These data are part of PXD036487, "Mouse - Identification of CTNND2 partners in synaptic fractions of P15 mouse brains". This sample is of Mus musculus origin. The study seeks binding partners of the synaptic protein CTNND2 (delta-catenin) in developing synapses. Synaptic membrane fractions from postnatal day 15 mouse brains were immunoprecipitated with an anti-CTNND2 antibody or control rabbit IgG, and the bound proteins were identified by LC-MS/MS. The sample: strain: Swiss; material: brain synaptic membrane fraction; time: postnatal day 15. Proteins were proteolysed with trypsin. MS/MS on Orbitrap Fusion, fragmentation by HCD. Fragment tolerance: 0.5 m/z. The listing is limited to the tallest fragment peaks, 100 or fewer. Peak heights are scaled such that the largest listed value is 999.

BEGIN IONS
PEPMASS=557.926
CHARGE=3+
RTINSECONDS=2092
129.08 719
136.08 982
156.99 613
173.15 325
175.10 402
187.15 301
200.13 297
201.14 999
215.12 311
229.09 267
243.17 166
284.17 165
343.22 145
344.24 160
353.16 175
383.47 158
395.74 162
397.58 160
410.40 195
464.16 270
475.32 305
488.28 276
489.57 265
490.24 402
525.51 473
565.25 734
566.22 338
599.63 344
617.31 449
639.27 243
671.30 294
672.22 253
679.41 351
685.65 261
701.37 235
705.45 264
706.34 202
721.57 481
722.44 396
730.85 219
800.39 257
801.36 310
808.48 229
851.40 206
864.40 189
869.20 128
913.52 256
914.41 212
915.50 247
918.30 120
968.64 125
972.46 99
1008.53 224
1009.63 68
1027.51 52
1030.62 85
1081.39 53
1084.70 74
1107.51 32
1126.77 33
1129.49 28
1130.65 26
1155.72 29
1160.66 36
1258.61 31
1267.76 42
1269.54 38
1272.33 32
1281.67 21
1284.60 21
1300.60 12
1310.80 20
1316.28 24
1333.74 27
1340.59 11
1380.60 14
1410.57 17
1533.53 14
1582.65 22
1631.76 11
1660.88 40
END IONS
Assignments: y1 +R (175.10) | y4 +DCA (464.16) | y5 +T (565.25) | y7 +GV (721.57) | y8 +S (808.48) | b5++ (243.17) | b7 +DT (701.37) | b8 +Y (864.40) | b10 +SG (1008.53) | b11 +V (1107.51) | y1-H2O (156.99) | y2-NH3 (229.09) | y8-H2O++ (395.74) | immonium Y (136.08) | y5 13C (566.22) | b10 13C (1009.63)
Peptide call: KGLGEDTYSGVTDCAR
How sure: 99%
Molecular formula: C68H110N20O27S
Theoretical neutral mass: 1670.7570 Da
Explained intensity: 31%
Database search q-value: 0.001
Protein's organism: Mus musculus
Residues whose order the peaks leave open: K1-E5, D6-T7, D13-A15